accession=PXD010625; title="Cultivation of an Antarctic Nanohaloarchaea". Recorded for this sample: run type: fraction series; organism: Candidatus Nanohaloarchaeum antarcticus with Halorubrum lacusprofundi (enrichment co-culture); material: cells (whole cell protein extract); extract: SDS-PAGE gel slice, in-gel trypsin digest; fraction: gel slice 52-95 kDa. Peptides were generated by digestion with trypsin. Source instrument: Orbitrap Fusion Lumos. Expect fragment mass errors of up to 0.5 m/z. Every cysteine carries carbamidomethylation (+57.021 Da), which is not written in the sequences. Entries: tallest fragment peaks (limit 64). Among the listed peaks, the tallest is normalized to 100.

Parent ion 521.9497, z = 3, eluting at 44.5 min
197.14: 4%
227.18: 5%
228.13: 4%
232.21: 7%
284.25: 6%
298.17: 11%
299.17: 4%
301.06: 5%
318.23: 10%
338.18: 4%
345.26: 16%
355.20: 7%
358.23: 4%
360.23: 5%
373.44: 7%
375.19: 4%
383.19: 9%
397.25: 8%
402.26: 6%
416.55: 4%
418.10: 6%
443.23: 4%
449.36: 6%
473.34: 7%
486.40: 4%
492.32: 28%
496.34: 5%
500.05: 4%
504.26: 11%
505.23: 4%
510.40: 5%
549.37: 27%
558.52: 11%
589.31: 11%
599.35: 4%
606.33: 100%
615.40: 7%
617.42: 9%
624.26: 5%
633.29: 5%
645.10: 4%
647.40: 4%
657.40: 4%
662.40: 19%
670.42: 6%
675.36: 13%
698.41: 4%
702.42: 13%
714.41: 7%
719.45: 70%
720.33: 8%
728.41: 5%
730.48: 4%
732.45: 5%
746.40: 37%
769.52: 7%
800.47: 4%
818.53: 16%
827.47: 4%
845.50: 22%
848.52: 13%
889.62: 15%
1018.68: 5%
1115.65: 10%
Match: LGFMPEAVINFLGR
Estimated probability: 0.99
Also possible: none close
PTMs: none; Chemical formula: C73H114N18O18S; Cleavages seen: 10 of 13; Order taken from the database: L1-F3, G13-R14
Fragment assignments: y2 (232.21), b3 (318.23), y3 (345.26), y6^2 (360.23), b4 (449.36), y4 (492.32), y10-H2O^2 (549.37), y10^2 (558.52), y5-NH3 (589.31), y5 (606.33), a6 (647.40), b6-H2O (657.40), b6 (675.36), y6-NH3 (702.42), y6 (719.45), y6 isotope (720.33), b7-H2O (728.41), b7 (746.40), y7 (818.53), b8-H2O (827.47), b8 (845.50), y8 (889.62), y9 (1018.68), y10 (1115.65)